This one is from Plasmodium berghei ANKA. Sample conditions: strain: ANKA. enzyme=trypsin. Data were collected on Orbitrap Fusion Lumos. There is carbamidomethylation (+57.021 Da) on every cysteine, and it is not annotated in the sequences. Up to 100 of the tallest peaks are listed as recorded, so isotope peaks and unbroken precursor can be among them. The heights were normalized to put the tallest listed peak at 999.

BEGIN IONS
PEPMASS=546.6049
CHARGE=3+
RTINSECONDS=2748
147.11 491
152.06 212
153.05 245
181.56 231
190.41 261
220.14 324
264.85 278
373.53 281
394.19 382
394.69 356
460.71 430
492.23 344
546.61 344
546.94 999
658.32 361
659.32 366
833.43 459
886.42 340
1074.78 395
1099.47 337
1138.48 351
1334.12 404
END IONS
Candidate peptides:
1) EREDKFDILDTEK | strong
Modifications: none
Elemental formula: C70H112N18O27
Calculated monoisotopic mass: 1636.7944 Da
Explained intensity: 39%
Bonds covered: 5 of 12
From protein: Dynein heavy chain, putative (PBANKA_0214000, A0A509ADV1)
Location: 1168-1180
Organism: Plasmodium berghei
Observed mass: 1636.793 Da
Residues the ladder does not order: E1-K5, D10-E12
Identified fragments:
mz,ion
147.11,y1
492.23,y4
833.43,y7
658.32,b5
460.71,b7^2
394.19,b6-H2O^2
546.61,prec^3
394.69,b6-H2O^2 isotope